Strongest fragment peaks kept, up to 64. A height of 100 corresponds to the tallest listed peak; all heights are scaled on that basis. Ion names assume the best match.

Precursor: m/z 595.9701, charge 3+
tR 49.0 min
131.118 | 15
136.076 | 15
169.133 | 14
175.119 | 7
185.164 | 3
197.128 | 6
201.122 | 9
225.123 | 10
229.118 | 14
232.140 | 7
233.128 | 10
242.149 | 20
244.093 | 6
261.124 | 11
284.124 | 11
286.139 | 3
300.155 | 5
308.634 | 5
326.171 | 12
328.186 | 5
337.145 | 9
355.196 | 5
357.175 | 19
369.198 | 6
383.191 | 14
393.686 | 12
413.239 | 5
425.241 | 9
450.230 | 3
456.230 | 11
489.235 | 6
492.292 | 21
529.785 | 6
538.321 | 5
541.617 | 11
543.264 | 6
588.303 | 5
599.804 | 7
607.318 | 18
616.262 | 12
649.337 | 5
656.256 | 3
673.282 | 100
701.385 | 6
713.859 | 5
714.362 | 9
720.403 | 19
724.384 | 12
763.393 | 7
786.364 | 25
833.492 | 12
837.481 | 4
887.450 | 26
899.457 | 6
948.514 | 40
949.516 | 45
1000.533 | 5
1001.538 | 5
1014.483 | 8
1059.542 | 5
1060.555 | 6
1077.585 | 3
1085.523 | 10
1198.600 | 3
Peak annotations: 175.119 y1; 232.140 y2; 369.198 y3; 456.230 y4; 616.262 y5; 308.634 y5^2; 673.282 y6; 337.145 y6^2; 786.364 y7; 393.686 y7^2; 899.457 y8; 450.230 y8^2; 1014.483 y9; 1085.523 y10; 543.264 y10^2; 1198.600 y11; 599.804 y11^2; 649.337 y12^2; 713.859 y13^2; 763.393 y14^2; 541.617 y15^3; 261.124 b2; 489.235 b4; 588.303 b5; 701.385 b6; 887.450 b8; 1000.533 b9; 656.256 y6-NH3; 233.128 a2; 169.133 internal PV-CO; 197.128 internal PV; 201.122 internal VE-CO; 229.118 internal VE; 300.155 internal IAD; 326.171 internal PVE; 328.186 internal VEV; 413.239 internal EVIA; 425.241 internal PVEV; 538.321 internal PVEVI; 136.076 Imm-Y; 1001.538 b9 iso1
Ranked matches:
#1 YPVEVIADLIGC(+57.02)SHGR, probability 0.99
Modified residues: carbamidomethylation on C12 | Matched intensity: 59% | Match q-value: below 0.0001 | Protein: Lipase domain-containing protein (NEZAVI_LOCUS15200, A0A9P0HT25) | Residues: 318-333
Looks chimeric with: LQDLLDGFIR, charge 2, m/z 595.33; its peaks: 242.149 b2; 357.175 b3; 492.292 y4; 607.318 y5; 720.403 y6; 833.492 y7; 948.514 y8

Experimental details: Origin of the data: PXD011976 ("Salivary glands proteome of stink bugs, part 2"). Taxon: Nezara viridula. The sample: material: salivary glands; sex and stage: mature female; extract: soluble protein extract, trypsin digest. enzyme=trypsin. Mass spectrometer used: Q Exactive Plus.